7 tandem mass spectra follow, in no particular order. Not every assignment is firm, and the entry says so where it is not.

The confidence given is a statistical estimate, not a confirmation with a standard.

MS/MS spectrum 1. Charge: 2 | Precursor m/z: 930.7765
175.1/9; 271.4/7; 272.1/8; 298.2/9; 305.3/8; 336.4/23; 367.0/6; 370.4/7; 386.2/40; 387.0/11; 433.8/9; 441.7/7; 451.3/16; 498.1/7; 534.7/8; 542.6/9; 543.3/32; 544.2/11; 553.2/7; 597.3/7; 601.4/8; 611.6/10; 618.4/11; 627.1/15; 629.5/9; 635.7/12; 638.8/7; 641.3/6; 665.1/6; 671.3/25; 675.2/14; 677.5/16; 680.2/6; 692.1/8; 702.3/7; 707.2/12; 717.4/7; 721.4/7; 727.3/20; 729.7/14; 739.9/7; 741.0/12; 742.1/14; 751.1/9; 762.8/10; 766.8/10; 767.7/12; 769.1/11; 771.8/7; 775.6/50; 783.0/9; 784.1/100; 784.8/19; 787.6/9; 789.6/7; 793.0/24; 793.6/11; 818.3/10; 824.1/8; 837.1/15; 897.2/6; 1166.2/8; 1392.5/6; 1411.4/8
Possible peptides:
- NS(ph)NS(ph)DS(ph)DDDERPNR: 99%
Ion assignments:
175.1/9 [y1]; 271.4/7 [n/a]; 272.1/8 [y2-NH3]; 298.2/9 [b3-H3PO4]; 305.3/8 [n/a]; 336.4/23 [n/a]; 367.0/6 [n/a]; 370.4/7 [n/a]; 386.2/40 [y3]; 387.0/11 [y3 13C]; 433.8/9 [n/a]; 441.7/7 [n/a]; 451.3/16 [y7++]; 498.1/7 [n/a]; 534.7/8 [n/a]; 542.6/9 [n/a]; 543.3/32 [y9-H3PO4++]; 544.2/11 [n/a]; 553.2/7 [n/a]; 597.3/7 [n/a]; 601.4/8 [n/a]; 611.6/10 [n/a]; 618.4/11 [n/a]; 627.1/15 [n/a]; 629.5/9 [n/a]; 635.7/12 [n/a]; 638.8/7 [n/a]; 641.3/6 [n/a]; 665.1/6 [n/a]; 671.3/25 [y5]; 675.2/14 [n/a]; 677.5/16 [n/a]; 680.2/6 [n/a]; 692.1/8 [n/a]; 702.3/7 [n/a]; 707.2/12 [n/a]; 717.4/7 [n/a]; 721.4/7 [n/a]; 727.3/20 [n/a]; 729.7/14 [n/a]; 739.9/7 [n/a]; 741.0/12 [n/a]; 742.1/14 [n/a]; 751.1/9 [n/a]; 762.8/10 [n/a]; 766.8/10 [n/a]; 767.7/12 [n/a]; 769.1/11 [n/a]; 771.8/7 [n/a]; 775.6/50 [n/a]; 783.0/9 [n/a]; 784.1/100 [n/a]; 784.8/19 [n/a]; 787.6/9 [n/a]; 789.6/7 [n/a]; 793.0/24 [n/a]; 793.6/11 [n/a]; 818.3/10 [n/a]; 824.1/8 [n/a]; 837.1/15 [n/a]; 897.2/6 [n/a]; 1166.2/8 [n/a]; 1392.5/6 [n/a]; 1411.4/8 [n/a]

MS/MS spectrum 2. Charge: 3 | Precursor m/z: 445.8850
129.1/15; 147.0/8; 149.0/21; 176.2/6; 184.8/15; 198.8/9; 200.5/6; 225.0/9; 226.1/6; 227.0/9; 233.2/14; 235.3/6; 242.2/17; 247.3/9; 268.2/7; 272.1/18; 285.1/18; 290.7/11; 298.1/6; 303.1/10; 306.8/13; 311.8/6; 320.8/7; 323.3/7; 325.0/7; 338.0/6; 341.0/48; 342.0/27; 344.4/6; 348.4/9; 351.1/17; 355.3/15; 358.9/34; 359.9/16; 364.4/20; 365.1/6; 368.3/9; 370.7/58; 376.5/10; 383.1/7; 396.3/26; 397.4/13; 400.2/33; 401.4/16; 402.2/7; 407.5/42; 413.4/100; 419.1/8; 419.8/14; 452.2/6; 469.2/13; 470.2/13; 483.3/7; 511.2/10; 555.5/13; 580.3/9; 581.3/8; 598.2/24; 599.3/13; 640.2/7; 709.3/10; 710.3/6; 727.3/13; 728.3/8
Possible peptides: unidentified

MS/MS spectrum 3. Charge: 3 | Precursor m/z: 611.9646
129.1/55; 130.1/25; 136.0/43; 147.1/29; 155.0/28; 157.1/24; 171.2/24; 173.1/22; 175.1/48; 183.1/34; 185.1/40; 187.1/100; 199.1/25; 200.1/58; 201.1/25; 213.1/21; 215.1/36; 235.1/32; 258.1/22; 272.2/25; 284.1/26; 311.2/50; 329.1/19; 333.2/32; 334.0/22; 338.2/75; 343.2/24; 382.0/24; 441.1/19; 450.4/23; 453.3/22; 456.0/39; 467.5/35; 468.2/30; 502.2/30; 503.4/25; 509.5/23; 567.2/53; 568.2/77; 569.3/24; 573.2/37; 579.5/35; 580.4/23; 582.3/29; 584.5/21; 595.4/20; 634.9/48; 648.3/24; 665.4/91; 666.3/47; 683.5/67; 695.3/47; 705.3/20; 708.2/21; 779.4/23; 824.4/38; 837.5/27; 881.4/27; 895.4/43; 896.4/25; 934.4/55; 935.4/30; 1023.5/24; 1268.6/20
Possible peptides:
- TLSS(ph)PTGTETNPPKAPR: 60%
- TLS(ph)SPTGTETNPPKAPR: 35%
The fragments leave the site open.
Ion assignments under the best match:
129.1/55 [n/a]; 130.1/25 [n/a]; 136.0/43 [n/a]; 147.1/29 [n/a]; 155.0/28 [n/a]; 157.1/24 [y1-H2O]; 171.2/24 [n/a]; 173.1/22 [n/a]; 175.1/48 [y1]; 183.1/34 [n/a]; 185.1/40 [n/a]; 187.1/100 [a2]; 199.1/25 [n/a]; 200.1/58 [n/a]; 201.1/25 [n/a]; 213.1/21 [n/a]; 215.1/36 [b2]; 235.1/32 [n/a]; 258.1/22 [n/a]; 272.2/25 [y2]; 284.1/26 [b3-H2O]; 311.2/50 [n/a]; 329.1/19 [n/a]; 333.2/32 [y6++]; 334.0/22 [n/a]; 338.2/75 [n/a]; 343.2/24 [y3]; 382.0/24 [n/a]; 441.1/19 [y8++ or a4]; 450.4/23 [n/a]; 453.3/22 [y4-H2O]; 456.0/39 [y13+++]; 467.5/35 [n/a]; 468.2/30 [b5-H3PO4]; 502.2/30 [n/a]; 503.4/25 [n/a]; 509.5/23 [n/a]; 567.2/53 [n/a]; 568.2/77 [y5]; 569.3/24 [n/a]; 573.2/37 [n/a]; 579.5/35 [precursor-H3PO4+++]; 580.4/23 [n/a]; 582.3/29 [n/a]; 584.5/21 [y11++]; 595.4/20 [n/a]; 634.9/48 [y12++]; 648.3/24 [y6-NH3]; 665.4/91 [y6]; 666.3/47 [y6 13C]; 683.5/67 [y13++]; 695.3/47 [n/a]; 705.3/20 [n/a]; 708.2/21 [n/a]; 779.4/23 [y7]; 824.4/38 [n/a]; 837.5/27 [n/a]; 881.4/27 [n/a]; 895.4/43 [n/a]; 896.4/25 [n/a]; 934.4/55 [n/a]; 935.4/30 [n/a]; 1023.5/24 [n/a]; 1268.6/20 [y12]

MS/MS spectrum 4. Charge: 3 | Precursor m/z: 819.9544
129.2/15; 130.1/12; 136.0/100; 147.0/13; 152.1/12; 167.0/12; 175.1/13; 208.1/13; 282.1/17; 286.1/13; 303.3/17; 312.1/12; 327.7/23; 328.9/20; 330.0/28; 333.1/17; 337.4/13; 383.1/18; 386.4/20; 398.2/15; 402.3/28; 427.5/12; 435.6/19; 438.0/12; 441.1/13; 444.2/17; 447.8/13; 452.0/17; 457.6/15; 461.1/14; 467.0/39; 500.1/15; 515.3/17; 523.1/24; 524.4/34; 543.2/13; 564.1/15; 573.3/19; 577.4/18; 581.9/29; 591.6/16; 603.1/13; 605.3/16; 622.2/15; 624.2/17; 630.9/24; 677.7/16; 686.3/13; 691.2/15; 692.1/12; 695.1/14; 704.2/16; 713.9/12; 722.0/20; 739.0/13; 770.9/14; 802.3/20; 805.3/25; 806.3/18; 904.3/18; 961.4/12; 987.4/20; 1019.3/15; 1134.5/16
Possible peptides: no reliable match

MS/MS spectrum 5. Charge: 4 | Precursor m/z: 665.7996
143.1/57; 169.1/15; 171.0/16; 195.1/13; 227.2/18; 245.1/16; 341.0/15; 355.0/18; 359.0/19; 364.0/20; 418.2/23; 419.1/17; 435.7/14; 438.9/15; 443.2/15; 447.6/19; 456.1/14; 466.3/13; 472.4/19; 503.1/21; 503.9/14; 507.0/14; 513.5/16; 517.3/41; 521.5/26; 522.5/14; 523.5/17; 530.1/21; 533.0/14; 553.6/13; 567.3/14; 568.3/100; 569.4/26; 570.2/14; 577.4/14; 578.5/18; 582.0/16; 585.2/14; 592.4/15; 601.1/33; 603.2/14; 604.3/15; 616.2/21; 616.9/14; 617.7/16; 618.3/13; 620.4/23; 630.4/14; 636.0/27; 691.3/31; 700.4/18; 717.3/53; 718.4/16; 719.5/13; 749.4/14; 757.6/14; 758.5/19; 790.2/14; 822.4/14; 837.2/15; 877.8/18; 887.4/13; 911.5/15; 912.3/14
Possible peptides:
- AVPVS(ph)PSAVEEDEDEDGHTVVATAR: 80%
- AVPVSPS(ph)AVEEDEDEDGHTVVATAR: 20%
The fragments leave the site open.
Ion assignments under the best match:
143.1/57 [a2]; 169.1/15 [n/a]; 171.0/16 [b2]; 195.1/13 [n/a]; 227.2/18 [n/a]; 245.1/16 [n/a]; 341.0/15 [n/a]; 355.0/18 [n/a]; 359.0/19 [n/a]; 364.0/20 [n/a]; 418.2/23 [y4]; 419.1/17 [n/a]; 435.7/14 [n/a]; 438.9/15 [n/a]; 443.2/15 [n/a]; 447.6/19 [n/a]; 456.1/14 [n/a]; 466.3/13 [n/a]; 472.4/19 [n/a]; 503.1/21 [n/a]; 503.9/14 [n/a]; 507.0/14 [n/a]; 513.5/16 [n/a]; 517.3/41 [y5]; 521.5/26 [n/a]; 522.5/14 [n/a]; 523.5/17 [n/a]; 530.1/21 [n/a]; 533.0/14 [n/a]; 553.6/13 [n/a]; 567.3/14 [n/a]; 568.3/100 [n/a]; 569.4/26 [n/a]; 570.2/14 [n/a]; 577.4/14 [n/a]; 578.5/18 [n/a]; 582.0/16 [n/a]; 585.2/14 [n/a]; 592.4/15 [n/a]; 601.1/33 [n/a]; 603.2/14 [n/a]; 604.3/15 [n/a]; 616.2/21 [y6]; 616.9/14 [n/a]; 617.7/16 [n/a]; 618.3/13 [n/a]; 620.4/23 [b7-H3PO4]; 630.4/14 [n/a]; 636.0/27 [y12++]; 691.3/31 [b8-H3PO4 or y13-H2O++]; 700.4/18 [n/a]; 717.3/53 [y7]; 718.4/16 [n/a]; 719.5/13 [n/a]; 749.4/14 [n/a]; 757.6/14 [n/a]; 758.5/19 [n/a]; 790.2/14 [n/a]; 822.4/14 [y15++]; 837.2/15 [n/a]; 877.8/18 [n/a]; 887.4/13 [n/a]; 911.5/15 [y9]; 912.3/14 [n/a]

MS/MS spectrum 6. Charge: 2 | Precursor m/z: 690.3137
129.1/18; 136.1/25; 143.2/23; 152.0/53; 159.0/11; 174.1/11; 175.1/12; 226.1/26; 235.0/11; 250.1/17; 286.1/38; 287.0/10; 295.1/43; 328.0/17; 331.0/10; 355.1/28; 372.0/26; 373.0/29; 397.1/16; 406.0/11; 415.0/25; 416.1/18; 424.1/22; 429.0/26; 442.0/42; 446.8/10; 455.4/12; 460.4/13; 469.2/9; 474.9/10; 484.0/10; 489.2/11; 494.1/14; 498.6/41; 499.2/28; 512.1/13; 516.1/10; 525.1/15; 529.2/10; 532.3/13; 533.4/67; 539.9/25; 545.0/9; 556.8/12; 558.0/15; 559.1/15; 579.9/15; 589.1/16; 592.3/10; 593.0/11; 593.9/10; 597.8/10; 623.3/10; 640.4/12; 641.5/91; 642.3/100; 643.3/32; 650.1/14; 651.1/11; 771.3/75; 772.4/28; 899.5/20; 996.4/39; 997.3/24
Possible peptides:
- T(ph)SNKEIS(ph)SILK: 45%
- T(ph)SNKEISS(ph)ILK: 20%
- TS(ph)NKEIS(ph)SILK: 15%
- TS(ph)NKEISS(ph)ILK: 5%
The fragments leave the site open.
Ion assignments under the best match:
129.1/18 [y1-H2O]; 136.1/25 [n/a]; 143.2/23 [n/a]; 152.0/53 [n/a]; 159.0/11 [n/a]; 174.1/11 [n/a]; 175.1/12 [n/a]; 226.1/26 [n/a]; 235.0/11 [n/a]; 250.1/17 [n/a]; 286.1/38 [n/a]; 287.0/10 [n/a]; 295.1/43 [n/a]; 328.0/17 [n/a]; 331.0/10 [n/a]; 355.1/28 [a3]; 372.0/26 [n/a]; 373.0/29 [n/a]; 397.1/16 [n/a]; 406.0/11 [n/a]; 415.0/25 [n/a]; 416.1/18 [n/a]; 424.1/22 [n/a]; 429.0/26 [n/a]; 442.0/42 [n/a]; 446.8/10 [n/a]; 455.4/12 [b8-H3PO4++]; 460.4/13 [y4]; 469.2/9 [n/a]; 474.9/10 [n/a]; 484.0/10 [n/a]; 489.2/11 [n/a]; 494.1/14 [b4-NH3]; 498.6/41 [n/a]; 499.2/28 [y8++]; 512.1/13 [n/a]; 516.1/10 [n/a]; 525.1/15 [n/a]; 529.2/10 [n/a]; 532.3/13 [n/a]; 533.4/67 [n/a]; 539.9/25 [n/a]; 545.0/9 [n/a]; 556.8/12 [n/a]; 558.0/15 [n/a]; 559.1/15 [n/a]; 579.9/15 [n/a]; 589.1/16 [n/a]; 592.3/10 [n/a]; 593.0/11 [n/a]; 593.9/10 [n/a]; 597.8/10 [n/a]; 623.3/10 [n/a]; 640.4/12 [b5]; 641.5/91 [precursor-H3PO4++]; 642.3/100 [y6-H3PO4]; 643.3/32 [y6-H3PO4 13C]; 650.1/14 [n/a]; 651.1/11 [n/a]; 771.3/75 [y7-H3PO4]; 772.4/28 [y7-H3PO4 13C]; 899.5/20 [y8-H3PO4]; 996.4/39 [n/a]; 997.3/24 [n/a]

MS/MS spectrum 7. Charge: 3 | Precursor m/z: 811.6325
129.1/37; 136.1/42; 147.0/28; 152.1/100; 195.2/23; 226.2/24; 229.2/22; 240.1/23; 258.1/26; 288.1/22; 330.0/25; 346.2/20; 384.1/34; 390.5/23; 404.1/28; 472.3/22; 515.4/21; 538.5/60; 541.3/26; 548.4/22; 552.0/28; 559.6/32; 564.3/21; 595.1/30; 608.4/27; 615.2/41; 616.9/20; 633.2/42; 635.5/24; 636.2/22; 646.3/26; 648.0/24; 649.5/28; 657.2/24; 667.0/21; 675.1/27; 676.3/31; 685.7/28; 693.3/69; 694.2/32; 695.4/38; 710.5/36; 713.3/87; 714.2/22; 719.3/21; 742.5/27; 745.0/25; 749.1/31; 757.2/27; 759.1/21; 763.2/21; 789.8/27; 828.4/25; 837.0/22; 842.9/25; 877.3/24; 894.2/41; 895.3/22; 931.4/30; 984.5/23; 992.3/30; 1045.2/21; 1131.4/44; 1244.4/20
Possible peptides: no reliable match

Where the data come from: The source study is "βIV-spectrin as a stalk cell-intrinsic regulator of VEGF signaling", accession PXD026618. The sample under study is from Mus musculus. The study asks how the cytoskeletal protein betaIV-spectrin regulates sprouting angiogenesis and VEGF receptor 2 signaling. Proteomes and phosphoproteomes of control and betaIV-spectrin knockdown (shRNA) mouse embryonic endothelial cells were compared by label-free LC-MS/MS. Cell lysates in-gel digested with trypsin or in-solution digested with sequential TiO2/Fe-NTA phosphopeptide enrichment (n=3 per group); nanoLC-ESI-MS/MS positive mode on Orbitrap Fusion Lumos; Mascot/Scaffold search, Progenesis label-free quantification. Instrument used: Orbitrap Fusion Lumos. Fragments were measured at unit resolution, so match them within 0.5 m/z.